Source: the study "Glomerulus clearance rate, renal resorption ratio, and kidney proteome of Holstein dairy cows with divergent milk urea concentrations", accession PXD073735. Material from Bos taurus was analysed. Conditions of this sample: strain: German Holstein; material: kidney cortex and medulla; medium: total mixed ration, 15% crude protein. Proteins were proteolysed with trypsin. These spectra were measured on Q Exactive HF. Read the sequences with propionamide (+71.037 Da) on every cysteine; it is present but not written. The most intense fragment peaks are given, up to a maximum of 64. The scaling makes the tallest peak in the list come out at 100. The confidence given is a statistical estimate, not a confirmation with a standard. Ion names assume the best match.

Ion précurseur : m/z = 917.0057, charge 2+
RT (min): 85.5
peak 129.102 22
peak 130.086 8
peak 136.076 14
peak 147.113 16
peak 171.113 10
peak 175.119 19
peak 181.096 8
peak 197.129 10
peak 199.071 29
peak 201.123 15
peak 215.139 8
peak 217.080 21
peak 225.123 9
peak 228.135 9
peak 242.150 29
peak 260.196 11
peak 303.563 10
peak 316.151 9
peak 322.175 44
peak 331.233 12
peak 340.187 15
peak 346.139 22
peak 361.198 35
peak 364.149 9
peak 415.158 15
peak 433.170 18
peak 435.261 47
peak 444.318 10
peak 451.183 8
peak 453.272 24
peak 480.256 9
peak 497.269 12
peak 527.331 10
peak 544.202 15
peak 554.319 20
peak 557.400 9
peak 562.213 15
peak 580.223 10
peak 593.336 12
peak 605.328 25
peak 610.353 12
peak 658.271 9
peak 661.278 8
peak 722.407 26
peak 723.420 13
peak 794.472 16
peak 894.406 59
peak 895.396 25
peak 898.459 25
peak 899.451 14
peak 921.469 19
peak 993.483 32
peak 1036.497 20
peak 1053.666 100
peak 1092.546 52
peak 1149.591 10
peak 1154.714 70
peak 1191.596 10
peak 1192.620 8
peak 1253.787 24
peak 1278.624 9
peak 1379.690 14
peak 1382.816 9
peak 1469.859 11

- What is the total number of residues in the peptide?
  The peptide is 17 residues long.

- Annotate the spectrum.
  1053.666: y10, 1154.714: y11, 199.071: b2-18, 1253.787: y12, 129.102: y1-18, 346.139: b3-18, 217.080: b2, 433.170: b4-18, 147.113: y1, 562.213: b5-18, 610.353: int. PASQIL, 497.269: int. PASQI, 331.233: y3, 1469.859: y14, 260.196: y2, 527.331: y10^2, 444.318: y4, 580.223: b5, 316.151: int. SEV, 557.400: y5, 1382.816: y13, 364.149: b3, 130.086: y1-17, 661.278: b6-18, 451.183: b4

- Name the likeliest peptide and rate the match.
  ESFSEVTPASQILLALK
Match probability: 0.99
Could also be: n/a

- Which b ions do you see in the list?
  b2, b3, b4 and b5.

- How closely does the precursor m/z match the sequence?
  Calculated m/z: 917.0038; error: +2.0 ppm.